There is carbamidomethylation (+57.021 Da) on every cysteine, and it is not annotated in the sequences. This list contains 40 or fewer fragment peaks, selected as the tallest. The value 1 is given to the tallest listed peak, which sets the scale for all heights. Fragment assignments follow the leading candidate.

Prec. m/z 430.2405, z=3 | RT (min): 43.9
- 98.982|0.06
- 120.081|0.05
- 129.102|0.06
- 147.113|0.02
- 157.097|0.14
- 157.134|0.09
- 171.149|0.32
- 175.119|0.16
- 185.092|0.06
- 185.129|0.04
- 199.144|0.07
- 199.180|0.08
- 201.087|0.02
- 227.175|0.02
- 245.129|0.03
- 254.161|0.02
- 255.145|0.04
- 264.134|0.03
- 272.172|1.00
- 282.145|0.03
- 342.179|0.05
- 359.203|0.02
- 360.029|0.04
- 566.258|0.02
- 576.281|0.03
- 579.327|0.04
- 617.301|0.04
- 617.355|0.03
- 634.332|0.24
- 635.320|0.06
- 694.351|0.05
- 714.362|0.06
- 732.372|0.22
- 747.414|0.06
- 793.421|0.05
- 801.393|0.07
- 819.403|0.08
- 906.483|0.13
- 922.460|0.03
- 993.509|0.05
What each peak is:
* 175.119 = y(1) +R
* 272.172 = y(2) +P
* 906.483 = y(7)
* 199.144 = b(2) +VV
* 254.161 = y(2)-H2O
* 255.145 = y(2)-NH3
* 171.149 = a(2)
* 157.097 = internal SP-CO
* 185.092 = internal SP
* 245.129 = internal PF
* 264.134 = internal SPP-H2O
* 282.145 = internal SPP
* 342.179 = internal PPF
* 635.320 = internal PFFKD
* 732.372 = internal PPFFKD
* 120.081 = immonium F
Best candidate: VVSPPFFKDPR
How sure: 90%
Close rivals: none
Modifications: none
Chemical formula: C62H93N15O15
Calculated monoisotopic mass: 1287.6976 Da
Error: +1.6 ppm
Bond coverage: 4 of 10
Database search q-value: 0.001
Order not fixed by the main ion series: S3-P4, P5-D9

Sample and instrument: This sample is of Schistosoma mansoni origin. Recorded for this sample: material: esophageal fragment; time: adult, 45 days after mouse infection. The enzyme used for digestion was trypsin.